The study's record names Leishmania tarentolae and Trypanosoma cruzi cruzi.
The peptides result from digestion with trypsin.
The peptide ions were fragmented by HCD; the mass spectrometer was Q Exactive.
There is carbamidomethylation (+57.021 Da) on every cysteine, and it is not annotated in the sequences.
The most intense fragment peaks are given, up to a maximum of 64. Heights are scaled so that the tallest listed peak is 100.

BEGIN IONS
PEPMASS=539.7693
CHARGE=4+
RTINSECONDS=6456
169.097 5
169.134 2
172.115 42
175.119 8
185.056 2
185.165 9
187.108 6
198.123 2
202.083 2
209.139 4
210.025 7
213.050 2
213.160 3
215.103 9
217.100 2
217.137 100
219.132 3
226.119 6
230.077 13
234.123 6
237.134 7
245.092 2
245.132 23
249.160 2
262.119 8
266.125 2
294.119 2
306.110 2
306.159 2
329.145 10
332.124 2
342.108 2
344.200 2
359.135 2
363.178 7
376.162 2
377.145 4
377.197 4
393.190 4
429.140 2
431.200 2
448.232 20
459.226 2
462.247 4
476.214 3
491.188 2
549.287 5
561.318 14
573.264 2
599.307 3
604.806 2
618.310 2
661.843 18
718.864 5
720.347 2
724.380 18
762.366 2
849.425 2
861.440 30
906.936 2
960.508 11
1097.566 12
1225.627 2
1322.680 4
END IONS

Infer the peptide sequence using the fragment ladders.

Precursor record: m/z 539.7693 | charge 4+ | neutral mass 2155.048 Da.

y series, reading in from the C-terminus, initial value water plus a proton (19.018):
y1 175.119: +156.101 = R
y2 306.159: +131.040 = M
y3 377.197: +71.038 = A
y4 448.232: +71.035 = A
y5 561.318: +113.086 = L/I
y6 724.380: +163.062 = Y
y7 861.440: +137.060 = H
y8 960.508: +99.068 = V
y9 1097.566: +137.058 = H
y10 1225.627: +128.061 = Q
y11 1322.680: +97.053 = P
How far from the last y ion to MH+? 833.38 = a stretch of undetermined residues

b ions: N-terminus first, starting mass one proton (1.007):
b2 245.132: +244.125 = a mass that would fit F + P, or L/I + M
b3 344.200: +99.068 = V
b4 459.226: +115.026 = D
b5 573.264: +114.038 = N

Between the cleavages of b 573.264 and y 1322.680, by the precursor mass: 261.12 = a mass that would fit F + N

What the steps support is (244.125 Da)VDN(261.12 Da)PQHVHYLAAMR; they leave the rest open. L stands for leucine or isoleucine, which have the same mass.

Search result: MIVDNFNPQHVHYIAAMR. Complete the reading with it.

MI accounts for the 244.125 gap (calc. 244.125).
FN accounts for the 261.12 gap (calc. 261.111).
Peptide mass: 2155.046 Da (calculated).

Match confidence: 99%
Peak annotations: 175.12 is y1, 306.16 is y2, 377.20 is y3, 448.23 is y4, 561.32 is y5, 724.38 is y6, 861.44 is y7, 960.51 is y8, 1097.57 is y9, 549.29 is y9++, 1225.63 is y10, 1322.68 is y11, 661.84 is y11++, 718.86 is y12++, 849.43 is y14++, 906.94 is y15++, 245.13 is b2, 344.20 is b3, 459.23 is b4, 573.26 is b5, 604.81 is y10-NH3++, 217.14 is a2, 185.17 is internal-IV-CO, 187.11 is internal-VD-CO, 198.12 is internal-PQ-CO, 202.08 is internal-DN-CO, 209.14 is internal-HV-CO, 213.16 is internal-IV, 215.10 is internal-VD, 226.12 is internal-PQ, 230.08 is internal-DN, 234.12 is internal-NF-CO, 237.13 is internal-HV, 262.12 is internal-NF, 266.13 is internal-QH, 329.15 is internal-VDN, 363.18 is internal-PQH, 376.16 is internal-NFN, 377.15 is internal-DNF, 462.25 is internal-PQHV, 476.21 is internal-VDNF, 491.19 is internal-DNFN, 599.31 is internal-PQHVH, 762.37 is internal-PQHVHY